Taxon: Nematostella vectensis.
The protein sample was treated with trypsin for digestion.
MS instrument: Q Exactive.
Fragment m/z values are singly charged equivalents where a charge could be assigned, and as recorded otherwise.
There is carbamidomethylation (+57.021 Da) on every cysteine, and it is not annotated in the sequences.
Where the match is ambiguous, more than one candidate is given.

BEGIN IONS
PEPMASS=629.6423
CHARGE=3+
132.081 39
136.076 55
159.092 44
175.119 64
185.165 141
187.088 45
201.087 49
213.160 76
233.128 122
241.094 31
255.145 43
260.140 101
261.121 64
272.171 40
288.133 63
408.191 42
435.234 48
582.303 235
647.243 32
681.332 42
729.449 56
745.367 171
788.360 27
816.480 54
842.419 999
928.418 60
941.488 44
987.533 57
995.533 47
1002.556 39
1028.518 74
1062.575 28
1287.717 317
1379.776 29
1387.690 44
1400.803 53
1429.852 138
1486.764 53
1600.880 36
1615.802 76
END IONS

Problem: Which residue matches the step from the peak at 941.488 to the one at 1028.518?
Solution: Gap of 87.030 observed, consistent with residue mass 87.032 for serine (S).

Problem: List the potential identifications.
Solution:
1) VISMDQNASVPYFYPR, firm

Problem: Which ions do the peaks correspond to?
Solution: y6 at 842.419 | y4 at 582.303 | y5 at 745.367 | a2 at 185.165 | int PY-CO at 233.128 | b2 at 213.160 | y8 at 1028.518 | int PY at 261.121 | y1 at 175.119 | b9-H2O at 928.418 | immonium Y at 136.076 | y3 at 435.234 | y7 at 941.488 | y2-NH3 at 255.145 | int PYF at 408.191 | y2 at 272.171 | b7 at 788.360

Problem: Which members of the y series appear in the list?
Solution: y1, y2, y3, y4, y5, y6, y7 and y8.